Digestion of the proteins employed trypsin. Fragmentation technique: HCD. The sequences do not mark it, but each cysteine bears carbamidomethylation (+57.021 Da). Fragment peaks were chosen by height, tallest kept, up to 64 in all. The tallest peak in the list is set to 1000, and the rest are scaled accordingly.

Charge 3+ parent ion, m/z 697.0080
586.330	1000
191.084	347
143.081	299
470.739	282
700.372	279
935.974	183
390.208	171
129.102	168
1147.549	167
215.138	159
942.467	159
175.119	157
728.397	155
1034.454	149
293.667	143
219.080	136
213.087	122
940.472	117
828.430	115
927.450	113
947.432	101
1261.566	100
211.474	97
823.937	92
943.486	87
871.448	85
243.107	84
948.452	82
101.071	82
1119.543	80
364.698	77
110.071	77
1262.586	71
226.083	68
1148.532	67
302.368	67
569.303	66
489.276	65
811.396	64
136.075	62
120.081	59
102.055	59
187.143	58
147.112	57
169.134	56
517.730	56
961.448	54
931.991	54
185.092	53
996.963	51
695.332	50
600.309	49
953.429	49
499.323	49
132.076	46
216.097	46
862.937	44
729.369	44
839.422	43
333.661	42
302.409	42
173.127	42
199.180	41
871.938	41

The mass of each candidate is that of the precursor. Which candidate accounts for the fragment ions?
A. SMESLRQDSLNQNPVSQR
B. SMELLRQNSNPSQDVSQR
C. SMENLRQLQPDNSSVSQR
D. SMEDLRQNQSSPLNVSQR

A; SMESLRQDSLNQNPVSQR. b and y ions that find a matching peak: 17 for A, 6 for B, 6 for C and 6 for D.

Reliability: 99%
Peaks accounted for:
- 586.330: y(5)
- 191.084: a(2)
- 700.372: y(6)
- 935.974: y(16)++
- 390.208: y(3)
- 1147.549: b(10)
- 942.467: y(8)
- 175.119: y(1)
- 1034.454: b(9)
- 293.667: y(5)++
- 219.080: b(2)
- 828.430: y(7)
- 927.450: y(16)-NH3++
- 947.432: b(8)
- 1261.566: b(11)
- 943.486: y(8) isotope
- 871.448: y(15)++
- 243.107: int(NQ)
- 101.071: immonium Q
- 1119.543: a(10)
- 1262.586: b(11) isotope
- 569.303: y(5)-NH3
- 489.276: y(4)
- 811.396: y(7)-NH3
- 102.055: immonium E
- 517.730: b(9)++
- 695.332: b(12)++
- 216.097: int(SQ)
- 862.937: y(15)-NH3++
- 871.938: y(15)++ isotope